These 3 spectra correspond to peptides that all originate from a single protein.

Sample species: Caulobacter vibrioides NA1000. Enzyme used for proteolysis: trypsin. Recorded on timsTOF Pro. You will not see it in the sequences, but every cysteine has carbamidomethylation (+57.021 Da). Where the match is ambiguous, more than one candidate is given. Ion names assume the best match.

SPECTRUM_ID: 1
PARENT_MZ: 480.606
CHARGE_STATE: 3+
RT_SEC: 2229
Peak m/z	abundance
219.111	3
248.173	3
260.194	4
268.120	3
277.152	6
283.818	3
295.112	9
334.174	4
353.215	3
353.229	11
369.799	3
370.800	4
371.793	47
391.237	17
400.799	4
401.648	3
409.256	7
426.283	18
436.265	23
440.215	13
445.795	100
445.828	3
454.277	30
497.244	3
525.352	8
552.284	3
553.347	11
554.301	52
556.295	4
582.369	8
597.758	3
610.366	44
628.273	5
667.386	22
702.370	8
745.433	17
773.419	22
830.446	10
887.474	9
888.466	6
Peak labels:
260.19 → y(2)+
391.24 → y(3)+
554.30 → y(4)+
667.39 → y(5)+
830.45 → y(6)+
887.47 → y(7)+
353.23 → b(3)+
454.28 → b(4)+
553.35 → b(5)+
610.37 → b(6)+
773.42 → b(7)+
436.27 → b(4)-H2O+
426.28 → a(4)+
525.35 → a(5)+
582.37 → a(6)+
745.43 → a(7)+
295.11 → internal YM
334.17 → internal GYI
440.22 → internal YIY
Rank 1: RPVTVGYIYMLK - confident

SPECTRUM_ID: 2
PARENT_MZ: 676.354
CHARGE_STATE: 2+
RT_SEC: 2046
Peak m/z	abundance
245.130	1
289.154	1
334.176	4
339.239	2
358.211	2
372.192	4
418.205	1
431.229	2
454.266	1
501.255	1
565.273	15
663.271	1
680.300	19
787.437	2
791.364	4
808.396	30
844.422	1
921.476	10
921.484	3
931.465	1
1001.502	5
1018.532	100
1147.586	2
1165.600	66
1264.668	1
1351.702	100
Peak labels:
418.21 → y(3)+
565.27 → y(4)+
680.30 → y(5)+
808.40 → y(6)+
921.48 → y(7)+
1018.53 → y(8)+
1165.60 → y(9)+
1264.67 → y(10)+
334.18 → b(3)+
431.23 → b(4)+
787.44 → b(7)+
663.27 → y(5)-NH3+
791.36 → y(6)-NH3+
1001.50 → y(8)-NH3+
501.26 → y(8)-NH3++
1147.59 → y(9)-H2O+
1351.70 → precursor+
245.13 → internal FP
339.24 → internal PIK
358.21 → internal FPI
454.27 → internal PIKD
Rank 1: SVFPIKDFNER - confident

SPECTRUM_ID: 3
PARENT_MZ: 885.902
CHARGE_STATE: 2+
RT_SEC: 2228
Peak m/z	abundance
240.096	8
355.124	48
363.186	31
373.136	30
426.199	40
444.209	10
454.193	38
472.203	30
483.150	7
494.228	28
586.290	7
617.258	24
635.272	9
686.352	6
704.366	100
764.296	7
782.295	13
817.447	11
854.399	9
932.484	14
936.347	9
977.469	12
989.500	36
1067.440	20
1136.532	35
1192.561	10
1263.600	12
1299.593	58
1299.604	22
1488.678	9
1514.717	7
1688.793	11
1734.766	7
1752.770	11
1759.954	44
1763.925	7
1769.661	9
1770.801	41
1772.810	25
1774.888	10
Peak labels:
363.19 → y(3)+
494.23 → y(4)+
704.37 → y(6)+
817.45 → y(7)+
932.48 → y(8)+
989.50 → y(9)+
1136.53 → y(10)+
1299.59 → y(11)+
373.14 → b(3)+
472.20 → b(4)+
635.27 → b(5)+
782.30 → b(6)+
1067.44 → b(9)+
686.35 → y(6)-H2O+
240.10 → b(2)-H2O+
355.12 → b(3)-H2O+
454.19 → b(4)-H2O+
617.26 → b(5)-H2O+
764.30 → b(6)-H2O+
936.35 → b(8)-H2O+
444.21 → a(4)+
1770.80 → precursor+
Rank 1: EQDVYM(ox)GDIPLMTDK - confident

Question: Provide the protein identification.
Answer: DNA-directed RNA polymerase subunit beta (rpoB, B8GZW7).

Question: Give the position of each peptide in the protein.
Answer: SVFPIKDFNER (59-69), EQDVYMGDIPLMTDK (125-139), RPVTVGYIYMLK (1237-1248).

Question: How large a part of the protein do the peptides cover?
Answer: 38 of the 1356 residues, or 3%.